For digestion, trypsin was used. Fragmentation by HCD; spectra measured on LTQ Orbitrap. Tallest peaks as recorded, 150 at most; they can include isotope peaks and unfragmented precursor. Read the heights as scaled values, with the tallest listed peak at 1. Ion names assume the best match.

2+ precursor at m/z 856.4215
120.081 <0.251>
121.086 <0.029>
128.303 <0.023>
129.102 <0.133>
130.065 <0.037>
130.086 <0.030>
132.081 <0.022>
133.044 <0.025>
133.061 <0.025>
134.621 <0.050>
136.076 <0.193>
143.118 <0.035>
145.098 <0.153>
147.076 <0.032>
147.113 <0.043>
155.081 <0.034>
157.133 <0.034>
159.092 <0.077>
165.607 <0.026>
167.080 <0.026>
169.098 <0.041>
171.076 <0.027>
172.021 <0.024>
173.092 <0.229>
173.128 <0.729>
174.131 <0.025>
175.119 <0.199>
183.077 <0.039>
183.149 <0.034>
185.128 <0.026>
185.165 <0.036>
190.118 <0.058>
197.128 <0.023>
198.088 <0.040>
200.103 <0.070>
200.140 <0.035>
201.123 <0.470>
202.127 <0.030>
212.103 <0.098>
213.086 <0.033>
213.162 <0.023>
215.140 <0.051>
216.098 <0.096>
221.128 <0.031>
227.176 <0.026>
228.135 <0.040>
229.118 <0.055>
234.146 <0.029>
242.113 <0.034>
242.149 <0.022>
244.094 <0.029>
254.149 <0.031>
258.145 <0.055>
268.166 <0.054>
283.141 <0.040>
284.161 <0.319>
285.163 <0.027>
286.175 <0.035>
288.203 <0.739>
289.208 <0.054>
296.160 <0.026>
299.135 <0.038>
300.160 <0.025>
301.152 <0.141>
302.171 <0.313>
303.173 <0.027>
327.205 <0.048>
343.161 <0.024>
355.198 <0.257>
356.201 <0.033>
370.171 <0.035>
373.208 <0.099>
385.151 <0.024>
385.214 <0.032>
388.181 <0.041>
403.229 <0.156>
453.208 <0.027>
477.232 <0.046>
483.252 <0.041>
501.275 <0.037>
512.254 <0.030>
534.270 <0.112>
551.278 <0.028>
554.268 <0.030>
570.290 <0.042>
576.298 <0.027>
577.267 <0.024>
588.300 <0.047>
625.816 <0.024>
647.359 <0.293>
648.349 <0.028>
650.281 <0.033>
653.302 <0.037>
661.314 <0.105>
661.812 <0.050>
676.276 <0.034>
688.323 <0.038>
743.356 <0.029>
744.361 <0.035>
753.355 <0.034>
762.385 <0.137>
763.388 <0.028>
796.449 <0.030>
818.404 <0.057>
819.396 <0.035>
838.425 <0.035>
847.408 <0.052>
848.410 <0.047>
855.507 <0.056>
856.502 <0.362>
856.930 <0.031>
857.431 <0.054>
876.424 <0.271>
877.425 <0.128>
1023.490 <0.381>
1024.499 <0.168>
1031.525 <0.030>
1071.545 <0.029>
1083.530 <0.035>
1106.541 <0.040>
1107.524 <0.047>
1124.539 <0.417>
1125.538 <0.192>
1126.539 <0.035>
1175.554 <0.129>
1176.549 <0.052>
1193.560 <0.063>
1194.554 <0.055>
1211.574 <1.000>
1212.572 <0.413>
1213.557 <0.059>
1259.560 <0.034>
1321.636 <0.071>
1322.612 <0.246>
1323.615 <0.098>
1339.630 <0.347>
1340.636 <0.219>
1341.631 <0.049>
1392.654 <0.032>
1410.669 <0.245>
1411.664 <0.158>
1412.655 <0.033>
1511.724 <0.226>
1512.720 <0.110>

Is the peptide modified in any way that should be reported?
No, there is none to report.

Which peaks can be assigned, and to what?
175.119 y1, 288.203 y2, 403.229 y3, 534.270 y4, 647.359 y5, 762.385 y6, 876.424 y7, 1023.490 y8, 512.254 y8++, 1124.539 y9, 1211.574 y10, 1339.630 y11, 1410.669 y12, 1511.724 y13, 201.123 b2, 302.171 b3, 373.208 b4, 588.300 b6, 1106.541 y9-H2O, 1107.524 y9-NH3, 554.268 y9-NH3++, 1193.560 y10-H2O, 1322.612 y11-NH3, 661.314 y11-H2O++, 1392.654 y12-H2O, 284.161 b3-H2O, 355.198 b4-H2O, 483.252 b5-H2O, 570.290 b6-H2O, 818.404 b8-H2O, 819.396 b8-NH3, 173.128 a2, 847.408 precursor-H2O++, 145.098 TA-CO internal, 155.081 TA-H2O internal, 173.092 TA internal, 197.128 IT-H2O internal, 198.088 QS-H2O internal, 200.103 AQ internal, 215.140 IT internal, 216.098 QS internal, 229.118 DL internal, 268.166 ITA-H2O internal, 283.141 TAQ-H2O internal, 286.175 ITA internal, 301.152 TAQ internal, 343.161 NDL internal, 388.181 TAQS internal, 120.081 immonium F, 121.086 immonium F isotope, 174.131 a2 isotope, 202.127 b2 isotope, 285.163 b3-H2O isotope, 289.208 y2 isotope, 303.173 b3 isotope, 356.201 b4-H2O isotope, 661.812 y11-H2O++ isotope, 763.388 y6 isotope, 877.425 y7 isotope, 1024.499 y8 isotope, 1125.538 y9 isotope, 1126.539 y9 2nd isotope, 1194.554 y10-H2O isotope, 1212.572 y10 isotope, 1323.615 y11-NH3 isotope, 1340.636 y11 isotope, 1341.631 y11 2nd isotope, 1411.664 y12 isotope, 1412.655 y12 2nd isotope, 1512.720 y13 isotope

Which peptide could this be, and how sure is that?
  SITAQSTFNDLMDLR [high]

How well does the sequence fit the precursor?
Calculated m/z: 856.4196; error: +2.2 ppm.

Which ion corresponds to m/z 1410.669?
The annotation at m/z 1410.669 is y12, which stands for the last 12 residues (AQSTFNDLMDLR), charge 1+.

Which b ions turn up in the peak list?
b2, b3, b4 and b6.